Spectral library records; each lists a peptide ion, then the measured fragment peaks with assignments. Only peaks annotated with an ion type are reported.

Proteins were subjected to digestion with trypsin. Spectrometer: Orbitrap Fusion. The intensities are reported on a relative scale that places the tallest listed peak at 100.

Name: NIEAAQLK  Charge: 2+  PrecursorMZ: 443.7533
101.071	2	immonium Q
102.055	1	immonium E
129.102	4	y1-18
130.086	2	y1-17
147.113	5	y1
200.103	6	int AQ
200.139	100	a2
201.087	2	int EA
211.107	3	b2-17
215.139	2	int IE-28
228.134	14	b2
242.186	1	y2-18
243.134	2	int IE
254.113	2	int EAA-18
260.197	9	y2
271.140	8	int AAQ
272.124	1	int EAA
313.187	1	int AQL
340.150	1	b3-17
357.176	4	b3
370.244	3	y3-18
371.230	4	y3-17
384.224	2	int AAQL
386.732	1	y7^2
388.255	4	y3
400.182	7	int EAAQ
459.292	10	y4
530.329	25	y5
641.360	17	y6-18
659.371	66	y6
772.454	1	y7
Est. probability: 99%

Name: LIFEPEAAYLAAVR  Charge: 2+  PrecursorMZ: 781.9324
136.075	30	immonium Y
175.118	14	y1
199.180	40	a2
227.103	11	int EP
227.175	39	b2
233.163	6	int IF-28
249.125	7	int FE-28
261.159	7	int IF
277.118	23	int FE
298.141	6	int PEA
374.245	17	b3
390.204	7	int IFE
475.290	6	a4
503.288	8	b4
530.793	38	y10^2
692.402	17	y6
763.446	9	y7
800.405	9	b7
834.473	12	y8
963.510	12	y9
1060.575	100	y10
1189.614	17	y11
1336.682	21	y12
Est. probability: 99%

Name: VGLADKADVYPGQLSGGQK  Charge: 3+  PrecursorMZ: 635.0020
155.081	5	int PG
270.180	4	b3
283.139	14	int PGQ
389.213	7	y4
427.721	8	y9-17^2
436.234	73	y9^2
476.246	17	y5
517.762	7	y10^2
584.342	4	b6
589.330	19	y6
700.363	4	y7-17
717.388	7	y7
770.404	21	b8
774.408	32	y8
817.410	7	y16^2
853.451	6	y9-18
854.438	9	y9-17
869.471	55	b9
871.464	100	y9
902.456	6	y18^2
1014.518	5	b10-18
1032.535	32	b10
Est. probability: 99%

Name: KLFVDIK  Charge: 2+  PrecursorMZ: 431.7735
101.107	4	a1
120.080	20	immonium F
129.102	96	y1-18
130.086	15	y1-17
147.112	43	y1
214.191	3	a2
219.148	3	int FV-28
224.175	5	b2-18
225.159	8	b2-17
233.164	5	int LF-28
242.186	16	b2
247.143	5	int FV
260.196	100	y2
261.159	10	int LF
357.212	3	y3-18
362.171	24	int FVD
371.242	2	b3-18
372.229	4	b3-17
375.223	11	y3
389.255	4	b3
423.260	10	precursor-17^2
471.296	2	b4-17
474.291	8	y4
475.255	14	int LFVD
488.325	2	b4
575.353	5	a5
585.341	4	b5-18
586.323	13	b5-17
603.349	33	b5
621.359	40	y5
716.429	3	b6
734.442	29	y6
Est. probability: 99%